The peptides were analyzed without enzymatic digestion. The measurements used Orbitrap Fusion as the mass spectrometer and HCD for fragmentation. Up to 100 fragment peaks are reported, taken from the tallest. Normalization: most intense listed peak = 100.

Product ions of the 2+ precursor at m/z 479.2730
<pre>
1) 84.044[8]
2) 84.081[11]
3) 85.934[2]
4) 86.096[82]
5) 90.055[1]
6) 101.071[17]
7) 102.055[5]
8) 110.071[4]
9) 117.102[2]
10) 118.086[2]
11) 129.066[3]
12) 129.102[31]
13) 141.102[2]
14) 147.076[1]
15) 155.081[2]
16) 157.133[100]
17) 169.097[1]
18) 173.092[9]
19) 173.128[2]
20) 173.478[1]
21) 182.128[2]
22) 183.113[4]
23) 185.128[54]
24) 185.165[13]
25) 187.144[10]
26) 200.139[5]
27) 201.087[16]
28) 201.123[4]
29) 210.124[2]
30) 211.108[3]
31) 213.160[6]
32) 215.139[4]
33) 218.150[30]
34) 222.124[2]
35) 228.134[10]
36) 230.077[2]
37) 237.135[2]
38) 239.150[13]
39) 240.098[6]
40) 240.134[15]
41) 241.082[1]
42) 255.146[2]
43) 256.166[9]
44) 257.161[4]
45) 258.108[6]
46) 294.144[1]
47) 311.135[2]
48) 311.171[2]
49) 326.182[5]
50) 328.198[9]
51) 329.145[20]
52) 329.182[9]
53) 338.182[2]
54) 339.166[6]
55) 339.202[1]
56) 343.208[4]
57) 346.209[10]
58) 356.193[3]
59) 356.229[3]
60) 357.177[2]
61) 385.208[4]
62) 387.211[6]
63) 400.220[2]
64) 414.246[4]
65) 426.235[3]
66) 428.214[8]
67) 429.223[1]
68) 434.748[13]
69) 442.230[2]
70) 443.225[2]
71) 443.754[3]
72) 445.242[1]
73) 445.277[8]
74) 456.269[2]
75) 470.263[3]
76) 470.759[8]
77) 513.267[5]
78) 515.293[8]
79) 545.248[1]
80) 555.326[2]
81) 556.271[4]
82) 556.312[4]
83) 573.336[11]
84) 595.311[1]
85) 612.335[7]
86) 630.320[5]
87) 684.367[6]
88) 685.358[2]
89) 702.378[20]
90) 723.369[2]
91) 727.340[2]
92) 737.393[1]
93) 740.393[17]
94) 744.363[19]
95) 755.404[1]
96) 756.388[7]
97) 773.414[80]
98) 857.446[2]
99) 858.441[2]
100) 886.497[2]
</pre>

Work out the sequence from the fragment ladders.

Precursor m/z = 479.2730, charge = 2+, neutral mass = 956.531 Da.

y series (read from the C-terminus; start 19.018, water plus a proton):
y1 90.055: +71.037 = A
y2 218.150: +128.095 = K
y3 346.209: +128.059 = Q
y4 445.277: +99.068 = V
y5 573.336: +128.059 = Q
y6 702.378: +129.042 = E
y7 773.414: +71.036 = A
y8 886.497: +113.083 = L/I
Whole peptide (MH+) minus the last y ion: 71.04 = A

b-ion series, N-terminus onward, starting at 1.007 (a proton):
b2 185.128: +184.121 = a gap that could be A + L/I
b3 256.166: +71.038 = A
b4 385.208: +129.042 = E
b5 513.267: +128.059 = Q
b6 612.335: +99.068 = V
b7 740.393: +128.058 = Q
From the end of the b ladder to the whole peptide (MH+, less water): 199.14 = a gap that could be A + K

The peptide that matches is ALAEQVQKA, with a calculated mass of 956.529 Da. Note that the steps do not separate L from I.

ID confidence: near certain
Fragment matches: immonium E-H2O (84.044), immonium K-NH3 (84.081), immonium L/I (86.096), y1 (90.055), immonium Q (101.071), immonium E (102.055), a2 (157.133), internal-AE-CO (173.092), b2 (185.128), y2-H2O (200.139), internal-AE (201.087), y2-NH3 (201.123), y2 (218.150), internal-QV (228.134), internal-EQ-H2O (240.098), b3 (256.166), internal-QK (257.161), internal-EQ (258.108), internal-AEQ-H2O (311.135), y3-H2O (328.198), internal-AEQ (329.145), y3-NH3 (329.182), internal-EQV-H2O (339.166), y3 (346.209), internal-QVQ (356.193), internal-VQK (356.229), internal-EQV (357.177), b4 (385.208), y7++ (387.211), b8-NH3++ (426.235), internal-AEQV (428.214), b8++ (434.748), internal-LAEQ (442.230), y8++ (443.754), y4 (445.277), precursor-H2O++ (470.263), precursor-NH3++ (470.759), b5 (513.267), y5-NH3 (556.312), y5 (573.336), b6-NH3 (595.311), b6 (612.335), y6-H2O (684.367), y6-NH3 (685.358), y6 (702.378), b7-NH3 (723.369), b7 (740.393), y7-H2O (755.404), y7-NH3 (756.388), y7 (773.414), y8 (886.497)